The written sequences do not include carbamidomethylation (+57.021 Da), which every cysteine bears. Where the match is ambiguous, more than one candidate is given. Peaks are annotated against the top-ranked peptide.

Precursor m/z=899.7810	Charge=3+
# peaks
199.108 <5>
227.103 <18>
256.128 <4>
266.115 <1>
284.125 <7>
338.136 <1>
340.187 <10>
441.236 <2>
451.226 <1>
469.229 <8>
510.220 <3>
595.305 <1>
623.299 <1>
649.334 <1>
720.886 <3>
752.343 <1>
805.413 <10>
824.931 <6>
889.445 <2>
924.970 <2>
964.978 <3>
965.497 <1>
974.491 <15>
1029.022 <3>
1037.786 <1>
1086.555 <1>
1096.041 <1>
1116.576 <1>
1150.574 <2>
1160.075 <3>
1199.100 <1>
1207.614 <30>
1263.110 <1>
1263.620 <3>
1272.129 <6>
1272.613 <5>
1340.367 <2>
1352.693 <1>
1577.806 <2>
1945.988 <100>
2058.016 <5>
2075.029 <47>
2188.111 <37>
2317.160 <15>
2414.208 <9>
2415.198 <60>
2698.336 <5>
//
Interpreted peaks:
ion	m/z
int PT	199.108
int PE	227.103
a(3)+	256.128
b(3)-H2O+	266.115
b(3)+	284.125
int PEI	340.187
y(3)+	451.226
int EPEI	469.229
b(5)+	510.220
a(6)+	595.305
b(6)+	623.299
y(12)++	720.886
b(7)+	752.343
y(21)+++	805.413
y(14)++	824.931
y(15)++	889.445
y(16)++	924.970
y(17)-NH3++	964.978
y(18)-H2O++	1029.022
y(9)+	1116.576
y(20)-NH3++	1150.574
y(21)-NH3++	1199.100
y(21)++	1207.614
y(22)-H2O++	1263.110
y(22)-NH3++	1263.620
y(22)++	1272.129
y(11)-NH3+	1352.693
y(13)+	1577.806
y(17)+	1945.988
y(18)-NH3+	2058.016
y(18)+	2075.029
y(19)+	2188.111
y(20)+	2317.160
y(21)+	2414.208
ID: GPEPEIEPAEAHAPRPIPTQEFER (0.99)
PTMs: none
Molecular formula: C119H181N33O39
Calculated mass: 2696.3194 Da
Share of listed intensity explained: 78%
Bonds covered: 13 of 23

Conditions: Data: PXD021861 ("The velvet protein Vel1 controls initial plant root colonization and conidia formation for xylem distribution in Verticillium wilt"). Species of origin: Verticillium dahliae JR2. The sample: strain: JR2; material: mycelium; medium: potato dextrose medium; time: 72 h growth; extract: GFP-Trap affinity pull-down. The sample was digested using trypsin. Acquired on Q Exactive HF. These are deconvoluted peaks, so an ion of higher charge, the precursor included, can appear at its 1+ m/z.